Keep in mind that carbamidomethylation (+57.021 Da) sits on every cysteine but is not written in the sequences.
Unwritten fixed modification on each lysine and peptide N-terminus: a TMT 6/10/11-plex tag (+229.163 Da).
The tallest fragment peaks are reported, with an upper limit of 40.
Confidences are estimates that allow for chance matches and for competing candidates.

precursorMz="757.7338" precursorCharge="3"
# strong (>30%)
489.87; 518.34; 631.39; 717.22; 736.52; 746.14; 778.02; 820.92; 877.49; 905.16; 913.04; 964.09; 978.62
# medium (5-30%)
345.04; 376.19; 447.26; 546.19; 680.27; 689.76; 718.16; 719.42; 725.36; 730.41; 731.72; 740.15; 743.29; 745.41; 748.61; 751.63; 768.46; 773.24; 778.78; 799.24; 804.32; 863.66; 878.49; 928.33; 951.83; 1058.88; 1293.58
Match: DPCDPNYTTPLHLAAK (confidence 0.99)
Modified residues: only the fixed ones
Elemental formula: C95[13C]8H161N23[15N]2O30S
Matched intensity: 61%
Bond coverage: 10 of 15
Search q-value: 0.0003
Protein: Caskin-2 (CASKIN2, Q8WXE0)
Protein positions: 183-198
Assigned peaks:
345.04	b1
376.19	y1
447.26	y2
489.87	y7++
518.34	y3
546.19	b7++
631.39	y4
717.22	b4
718.16	b4 isotope
743.29	b11-H2O++
768.46	y5
778.02	y12++
820.92	b12++
877.49	b13++
913.04	b14++
928.33	b6
964.09	y15++
978.62	y7
1293.58	b9

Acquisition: Species: Homo sapiens. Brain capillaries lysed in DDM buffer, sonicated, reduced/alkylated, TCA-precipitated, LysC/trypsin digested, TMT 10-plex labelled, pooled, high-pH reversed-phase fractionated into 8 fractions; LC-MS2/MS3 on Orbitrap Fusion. The enzyme used for digestion was trypsin. These are CID spectra acquired on Orbitrap Fusion. Fragment masses are of low resolution, good to about 0.5 m/z.